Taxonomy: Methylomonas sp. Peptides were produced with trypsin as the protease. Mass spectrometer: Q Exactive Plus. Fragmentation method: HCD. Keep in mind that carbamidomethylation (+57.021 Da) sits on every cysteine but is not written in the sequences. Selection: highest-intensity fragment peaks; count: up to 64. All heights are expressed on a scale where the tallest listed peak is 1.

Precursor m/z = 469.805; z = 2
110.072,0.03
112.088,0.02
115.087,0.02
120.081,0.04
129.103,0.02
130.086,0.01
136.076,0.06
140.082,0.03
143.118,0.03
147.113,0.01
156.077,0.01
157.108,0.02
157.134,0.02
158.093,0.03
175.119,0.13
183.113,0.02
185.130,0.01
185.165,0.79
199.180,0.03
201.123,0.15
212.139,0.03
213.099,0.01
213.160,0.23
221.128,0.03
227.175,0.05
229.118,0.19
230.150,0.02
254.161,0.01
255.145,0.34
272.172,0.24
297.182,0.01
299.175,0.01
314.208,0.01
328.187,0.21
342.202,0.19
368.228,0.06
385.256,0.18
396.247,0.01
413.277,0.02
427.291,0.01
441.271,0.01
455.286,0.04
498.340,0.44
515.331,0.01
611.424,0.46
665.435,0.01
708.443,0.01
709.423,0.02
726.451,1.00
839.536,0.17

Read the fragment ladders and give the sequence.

The neutral mass of the precursor (m/z 469.805, 2+) is 937.595 Da.

y fragments, read from the C-terminus, starting with one water and one proton (19.018):
y1 175.119: +156.101 = R
y2 272.172: +97.053 = P
y3 385.256: +113.084 = L/I
y4 498.340: +113.084 = L/I
y5 611.424: +113.084 = L/I
y6 726.451: +115.027 = D
y7 839.536: +113.085 = L/I
The last y ion falls 99.07 short of MH+, which corresponds to V

b series, read from the N-terminus, starting from a proton (1.007):
b2 213.160: +212.153 = a gap that may be L/I + V (this step gives no order)
b3 328.187: +115.027 = D
b4 441.271: +113.084 = L/I

The spectrum is assigned to VLDILLPR, calculated mass 937.596 Da. Note that the steps do not separate L from I.

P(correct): 0.99
Fragment annotation:
ion	m/z
y6	726.451
a2	185.165
y5	611.424
y4	498.340
y2-17	255.145
y2	272.172
b2	213.160
b3	328.187
int. LD	229.118
int. LDI	342.202
y3	385.256
y7	839.536
int. LD-28	201.123
y1	175.119
y3-17	368.228
int. IL	227.175
int. LDIL	455.286
int. IL-28	199.180
y1-17	158.093
y6-17	709.423
imm R-17	112.088
a4	413.277
y1-18	157.108
y2-18	254.161
y6-18	708.443
b4	441.271